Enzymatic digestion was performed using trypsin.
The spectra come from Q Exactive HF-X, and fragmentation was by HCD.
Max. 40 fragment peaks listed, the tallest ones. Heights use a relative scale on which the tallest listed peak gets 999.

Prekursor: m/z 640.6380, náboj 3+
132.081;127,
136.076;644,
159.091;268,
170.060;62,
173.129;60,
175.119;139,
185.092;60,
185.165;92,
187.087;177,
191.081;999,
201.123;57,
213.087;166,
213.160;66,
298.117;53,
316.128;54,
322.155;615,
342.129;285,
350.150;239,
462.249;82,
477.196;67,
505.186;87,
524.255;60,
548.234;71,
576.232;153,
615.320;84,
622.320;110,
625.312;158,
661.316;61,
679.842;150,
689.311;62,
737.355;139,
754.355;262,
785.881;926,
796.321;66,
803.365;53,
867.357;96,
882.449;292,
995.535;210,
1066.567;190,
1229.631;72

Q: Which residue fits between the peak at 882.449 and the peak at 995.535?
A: Delta = 113.086; match: leucine or isoleucine (L/I) (residue mass 113.084).

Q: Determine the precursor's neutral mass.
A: Take the m/z, subtract 1.00728, multiply what remains by 3, and you get 1918.892 Da.

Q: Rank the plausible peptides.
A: YWPDEYALKEYGVMR (confidence 98%)

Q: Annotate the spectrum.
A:
175.12	y1
462.25	y4
625.31	y5
754.36	y6
882.45	y7
995.54	y8
1066.57	y9
1229.63	y10
615.32	y10²⁺
679.84	y11²⁺
737.36	y12²⁺
785.88	y13²⁺
524.26	y13³⁺
350.15	b2
322.16	a2
185.09	internal-PD-CO
213.09	internal-PD
342.13	internal-PDE
576.23	internal-PDEYA
689.31	internal-PDEYAL
136.08	immonium Y
159.09	immonium W